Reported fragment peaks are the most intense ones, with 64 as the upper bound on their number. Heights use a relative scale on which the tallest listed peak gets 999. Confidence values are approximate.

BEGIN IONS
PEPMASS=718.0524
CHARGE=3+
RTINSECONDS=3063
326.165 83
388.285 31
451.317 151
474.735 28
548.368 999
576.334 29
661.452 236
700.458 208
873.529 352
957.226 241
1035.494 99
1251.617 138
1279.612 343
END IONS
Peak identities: y1+ at 451.317, y2+ at 548.368, y3+ at 661.452, y5+ at 873.529, b2+ at 576.334, b5++ at 474.735, b6+ at 1035.494, b8+ at 1279.612, a8+ at 1251.617
Call: (tmtpro)-RDENESPFPDIPK(tmtpro)
Certainty: 99%
Modified residues: a TMTpro tag on the N-terminus and a TMTpro tag on K13; Calculated mass: 2151.1457 Da; Precursor error: -4.8 ppm; Intensity explained: 81%; Cleavages seen: 7 of 12; Taxon: Homo sapiens; Neutral mass: 2151.135 Da; Order not fixed by the main ion series: R1-D2, E3-E5, P7-F8, P9-D10

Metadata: Source species: Homo sapiens. Sample details: run type: fraction series; extract: whole proteome (no phospho-enrichment); tmt channels: vehicle (DMSO) or ALK inhibitor (AL1), monoculture or coculture with fibroblasts, 4 replicates each; fraction: 10. Peptides were produced with trypsin as the protease. Spectrometer: Q Exactive.